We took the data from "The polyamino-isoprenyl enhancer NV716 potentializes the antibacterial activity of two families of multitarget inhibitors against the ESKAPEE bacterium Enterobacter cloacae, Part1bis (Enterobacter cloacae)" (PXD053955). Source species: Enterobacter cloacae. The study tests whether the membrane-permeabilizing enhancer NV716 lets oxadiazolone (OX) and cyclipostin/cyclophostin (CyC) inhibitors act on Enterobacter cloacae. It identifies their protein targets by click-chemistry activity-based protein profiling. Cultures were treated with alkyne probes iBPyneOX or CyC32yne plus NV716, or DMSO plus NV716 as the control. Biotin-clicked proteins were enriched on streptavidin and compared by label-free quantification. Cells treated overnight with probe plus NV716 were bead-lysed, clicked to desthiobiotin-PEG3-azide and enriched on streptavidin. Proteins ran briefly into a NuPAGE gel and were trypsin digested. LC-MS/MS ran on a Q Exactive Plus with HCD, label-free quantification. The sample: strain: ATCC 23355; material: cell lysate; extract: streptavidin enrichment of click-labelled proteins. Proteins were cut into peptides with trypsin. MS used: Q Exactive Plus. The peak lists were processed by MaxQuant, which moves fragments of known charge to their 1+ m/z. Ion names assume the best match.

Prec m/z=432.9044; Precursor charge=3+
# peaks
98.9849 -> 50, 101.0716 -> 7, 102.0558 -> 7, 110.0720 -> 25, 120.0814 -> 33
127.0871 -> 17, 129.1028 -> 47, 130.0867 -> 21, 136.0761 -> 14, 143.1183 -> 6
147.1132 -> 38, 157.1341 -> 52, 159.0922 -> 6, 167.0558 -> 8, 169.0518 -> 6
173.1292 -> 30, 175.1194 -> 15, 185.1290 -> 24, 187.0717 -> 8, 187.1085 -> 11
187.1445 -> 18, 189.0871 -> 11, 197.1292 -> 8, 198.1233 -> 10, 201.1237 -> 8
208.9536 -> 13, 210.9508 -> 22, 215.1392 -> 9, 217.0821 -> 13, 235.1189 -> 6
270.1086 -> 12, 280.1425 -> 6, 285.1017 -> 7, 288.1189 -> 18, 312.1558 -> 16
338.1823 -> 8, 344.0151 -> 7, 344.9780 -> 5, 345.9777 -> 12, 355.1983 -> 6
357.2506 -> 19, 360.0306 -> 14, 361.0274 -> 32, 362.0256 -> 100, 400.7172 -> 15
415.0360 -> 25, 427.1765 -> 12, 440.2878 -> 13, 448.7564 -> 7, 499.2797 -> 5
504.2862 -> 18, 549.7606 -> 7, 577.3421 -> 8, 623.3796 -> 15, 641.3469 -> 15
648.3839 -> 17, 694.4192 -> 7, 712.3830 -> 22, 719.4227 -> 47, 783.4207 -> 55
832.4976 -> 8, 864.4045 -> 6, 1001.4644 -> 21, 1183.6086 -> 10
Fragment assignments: y_1 +K (147.1132), y_3 +PL (357.2506), y_4 +M[Oxidation] (504.2862), y_5 +H (641.3469), y_6 +A (712.3830), y_7 +A (783.4207), y_8++ +I (448.7564), y_9++ +T (499.2797), y_11 +AD (1183.6086), b_2 +LA (185.1290), y_1-H2O (129.1028), y_1-NH3 (130.0867), y_4-CH4SO (440.2878), y_6-CH4SO (648.3839), y_7-CH4SO (719.4227), a_2 (157.1341), internal ADT-H2O (270.1086), internal AAH (280.1425), internal ADT (288.1189), internal AAHM[Oxidation] (427.1765), immonium H (110.0720)
Likeliest peptide: LADTIAAHM[Oxidation]PLK
Assignment confidence: 0.99
Chemical formula: C57H97N15O17S
Calculated monoisotopic mass: 1295.6908 Da
Matched intensity: 42%
Bond coverage: 10 of 11
Order not shown by the fragments: P10-L11